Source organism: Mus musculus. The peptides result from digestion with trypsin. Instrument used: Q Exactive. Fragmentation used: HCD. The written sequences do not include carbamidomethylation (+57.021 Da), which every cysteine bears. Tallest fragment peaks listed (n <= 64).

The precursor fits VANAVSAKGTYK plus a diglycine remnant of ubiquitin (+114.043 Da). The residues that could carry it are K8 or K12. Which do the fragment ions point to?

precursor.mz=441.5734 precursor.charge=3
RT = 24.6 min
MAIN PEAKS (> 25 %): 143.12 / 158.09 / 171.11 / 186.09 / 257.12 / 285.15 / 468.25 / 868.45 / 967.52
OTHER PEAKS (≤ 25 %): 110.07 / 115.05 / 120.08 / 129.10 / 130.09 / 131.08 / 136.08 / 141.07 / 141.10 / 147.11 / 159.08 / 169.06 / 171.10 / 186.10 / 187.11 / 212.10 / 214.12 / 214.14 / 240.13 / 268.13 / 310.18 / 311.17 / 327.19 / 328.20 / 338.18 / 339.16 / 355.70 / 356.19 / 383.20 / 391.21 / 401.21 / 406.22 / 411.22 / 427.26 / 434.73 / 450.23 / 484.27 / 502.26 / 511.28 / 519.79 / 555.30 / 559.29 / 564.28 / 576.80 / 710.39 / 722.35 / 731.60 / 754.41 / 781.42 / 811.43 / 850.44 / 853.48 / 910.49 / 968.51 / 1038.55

y1 at 147.11, y2 at 310.18 and y4 at 468.25: consistent with K8, not with K12. The modification resides on K8; written in full, VANAVSAK[+114.0429]GTYK.

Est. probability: 99%
Peak annotations: y1-H2O at 129.10; y1-NH3 at 130.09; int(SA-CO) at 131.08; immonium Y at 136.08; int(SA-H2O) at 141.07; a2 at 143.12; y1 at 147.11; int(AN-CO) at 158.09; int(SA) at 159.08; b2 at 171.11; int(AN) at 186.09; int(VS) at 187.11; int(ANA) at 257.12; b3-NH3 at 268.13; b3 at 285.15; y2 at 310.18; a4 at 328.20; b4-H2O at 338.18; b4-NH3 at 339.16; y5++ at 355.70; b4 at 356.19; int(SAK[+114.0429]-H2O) at 383.20; y6++ at 391.21; int(SAK[+114.0429]) at 401.21; y3 at 411.22; y7++ at 434.73; y4-H2O at 450.23; y4 at 468.25; y8++ at 484.27; y9++ at 519.79; int(K[+114.0429]GTY) at 564.28; y10++ at 576.80; y5 at 710.39; y6 at 781.42; y7-H2O at 850.44; y7 at 868.45; y8 at 967.52; y9 at 1038.55